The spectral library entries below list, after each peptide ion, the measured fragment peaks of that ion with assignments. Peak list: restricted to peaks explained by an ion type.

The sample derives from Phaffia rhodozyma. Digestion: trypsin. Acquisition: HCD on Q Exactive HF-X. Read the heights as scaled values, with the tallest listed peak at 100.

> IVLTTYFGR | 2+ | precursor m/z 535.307
120.081 ... 20 = F immonium
136.076 ... 37 = Y immonium
175.119 ... 41 = y1
185.165 ... 95 = a2
213.160 ... 57 = b2
542.271 ... 11 = y4
643.319 ... 28 = y5
744.367 ... 48 = y6
857.452 ... 100 = y7
956.523 ... 13 = y8
Chance of being right: 99%

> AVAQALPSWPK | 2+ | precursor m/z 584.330
129.102 ... 43 = y1-H2O
143.118 ... 96 = a2
159.092 ... 27 = W immonium
171.113 ... 74 = b2
244.165 ... 41 = y2
271.140 ... 37 = internal AQA
614.329 ... 100 = y5
727.411 ... 26 = y6
798.451 ... 61 = y7
997.544 ... 28 = y9
Chance of being right: 99%